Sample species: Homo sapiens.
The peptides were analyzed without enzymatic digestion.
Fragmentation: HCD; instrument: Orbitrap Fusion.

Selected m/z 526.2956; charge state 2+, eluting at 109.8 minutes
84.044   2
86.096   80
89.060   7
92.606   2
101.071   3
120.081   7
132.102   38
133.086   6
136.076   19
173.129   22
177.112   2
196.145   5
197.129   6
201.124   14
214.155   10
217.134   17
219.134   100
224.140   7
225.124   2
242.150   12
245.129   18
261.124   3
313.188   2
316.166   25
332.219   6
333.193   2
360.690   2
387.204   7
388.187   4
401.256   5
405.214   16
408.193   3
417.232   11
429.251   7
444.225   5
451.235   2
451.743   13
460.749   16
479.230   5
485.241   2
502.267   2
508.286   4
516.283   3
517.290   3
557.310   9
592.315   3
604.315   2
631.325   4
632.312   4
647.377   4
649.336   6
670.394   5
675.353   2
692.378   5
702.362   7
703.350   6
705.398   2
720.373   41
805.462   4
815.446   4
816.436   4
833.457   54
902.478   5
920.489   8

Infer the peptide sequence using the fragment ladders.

From precursor m/z 526.2956 and charge 2+, the neutral mass comes to 1050.577 Da.

Take water plus a proton (19.018) as the start and read the y series from the C-terminus:
y1 132.102: +113.084 = L/I
y2 219.134: +87.032 = S
y3 332.219: +113.085 = L/I
y ion 647.377: +315.158 = an unresolved gap
Delta (MH+ - last y): 404.21 = an unresolved gap

b ions read from the N-terminal end; the starting point is a proton (1.007):
b2 242.150: +241.143 = a gap that fits L/I + Q (order open)
b3 405.214: +163.064 = Y
b4 502.267: +97.053 = P
b5 649.336: +147.069 = F
b6 720.373: +71.037 = A
b7 833.457: +113.084 = L/I
b8 920.489: +87.032 = S
Difference between MH+ less water and the last b ion: 113.08 = L/I

What the steps support is [241.143]YPFALSL; they leave the rest open. Mass does not tell L from I, so L stands for either.

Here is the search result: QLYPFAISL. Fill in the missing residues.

241.143: QL, 241.143 by calculation
Calculated mass 1050.575 Da; observed 1050.577 Da.

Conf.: 99%
What each peak is: y1 = 132.102 | y2 = 219.134 | y3 = 332.219 | y6 = 647.377 | b2 = 242.150 | b3 = 405.214 | b4 = 502.267 | b5 = 649.336 | b6 = 720.373 | b7 = 833.457 | b8 = 920.489 | y2-H2O = 201.124 | b2-H2O = 224.140 | b2-NH3 = 225.124 | b3-H2O = 387.204 | b3-NH3 = 388.187 | b4-NH3 = 485.241 | b5-H2O = 631.325 | b5-NH3 = 632.312 | b6-H2O = 702.362 | b6-NH3 = 703.350 | b7-H2O = 815.446 | b7-NH3 = 816.436 | b8-H2O = 902.478 | a1 = 101.071 | a2 = 214.155 | a6 = 692.378 | a7 = 805.462 | precursor-H2O²⁺ = 517.290 | int. PF-CO = 217.134 | int. PF = 245.129 | int. YP = 261.124 | int. PFA = 316.166 | int. YPF = 408.193 | int. PFAI = 429.251 | int. YPFA = 479.230 | int. PFAIS = 516.283 | imm(Q-NH3) = 84.044 | imm(L/I) = 86.096 | imm(F) = 120.081 | imm(Y) = 136.076